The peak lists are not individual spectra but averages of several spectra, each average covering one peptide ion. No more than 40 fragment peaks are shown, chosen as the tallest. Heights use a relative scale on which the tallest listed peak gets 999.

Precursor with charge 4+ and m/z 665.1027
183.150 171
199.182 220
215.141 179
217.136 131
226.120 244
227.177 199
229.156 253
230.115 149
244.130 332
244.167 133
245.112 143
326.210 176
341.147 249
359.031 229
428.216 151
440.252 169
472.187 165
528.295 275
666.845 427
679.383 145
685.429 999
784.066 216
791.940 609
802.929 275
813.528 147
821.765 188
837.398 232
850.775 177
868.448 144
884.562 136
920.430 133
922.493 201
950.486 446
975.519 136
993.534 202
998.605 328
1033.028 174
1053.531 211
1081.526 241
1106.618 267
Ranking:
1. LSLGDLDTLM[Oxidation]PQDMINAKPISAAVK [fairly high, 90%]
PTMs: oxidation on M10
Formula: C115H197N29O38S2
Matched intensity: 38%
Backbone bonds with an ion: 6 of 24
Order not shown by the fragments: L1-M10, P11-Q12, D13-I15, P19-K25
Peak identities: 685.429: y(7), 813.528: y(8), 884.562: y(9), 998.605: y(10), 679.383: y(13)²⁺, 791.940: y(15)²⁺, 528.295: y(15)³⁺, 229.156: y(2)-NH3, 230.115: SAA internal, 341.147: PQD internal, 440.252: PISAA internal, 472.187: PQDM internal

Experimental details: Organism: Escherichia coli. Fragmentation | HCD.